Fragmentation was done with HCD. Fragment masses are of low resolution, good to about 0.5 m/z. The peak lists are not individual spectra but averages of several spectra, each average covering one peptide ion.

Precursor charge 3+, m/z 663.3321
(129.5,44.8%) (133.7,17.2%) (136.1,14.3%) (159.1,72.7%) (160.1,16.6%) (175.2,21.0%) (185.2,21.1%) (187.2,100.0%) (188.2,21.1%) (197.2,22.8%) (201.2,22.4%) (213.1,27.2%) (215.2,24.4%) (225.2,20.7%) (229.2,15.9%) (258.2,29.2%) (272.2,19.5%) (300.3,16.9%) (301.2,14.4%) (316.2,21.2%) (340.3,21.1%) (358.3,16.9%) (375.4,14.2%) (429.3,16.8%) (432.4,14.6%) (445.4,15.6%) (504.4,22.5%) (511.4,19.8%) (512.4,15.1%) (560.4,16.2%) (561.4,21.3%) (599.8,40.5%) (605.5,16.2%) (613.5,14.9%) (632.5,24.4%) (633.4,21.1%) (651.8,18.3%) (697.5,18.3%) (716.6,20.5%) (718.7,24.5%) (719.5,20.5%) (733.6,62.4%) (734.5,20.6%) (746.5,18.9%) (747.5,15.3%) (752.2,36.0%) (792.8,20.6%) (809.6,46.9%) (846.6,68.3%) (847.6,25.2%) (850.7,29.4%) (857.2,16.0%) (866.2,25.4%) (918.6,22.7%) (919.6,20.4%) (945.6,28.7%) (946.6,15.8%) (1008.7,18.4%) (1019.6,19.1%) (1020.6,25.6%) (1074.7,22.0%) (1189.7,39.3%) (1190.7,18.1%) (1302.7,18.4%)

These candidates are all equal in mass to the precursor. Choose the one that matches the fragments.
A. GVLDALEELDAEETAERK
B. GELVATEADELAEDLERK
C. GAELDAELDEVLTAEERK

The answer is GAELDAELDEVLTAEERK, option C.

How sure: 99%
What each peak is:
432.4: y3+
561.4: y4+
632.5: y5+
733.6: y6+
846.6: y7+
945.6: y8+
1074.7: y9+
1189.7: y10+
1302.7: y11+
651.8: y11++
716.6: y12++
752.2: y13++
809.6: y14++
866.2: y15++
258.2: b3+
857.2: y15-H2O++
734.5: y6+ isotope
847.6: y7+ isotope
946.6: y8+ isotope
1190.7: y10+ isotope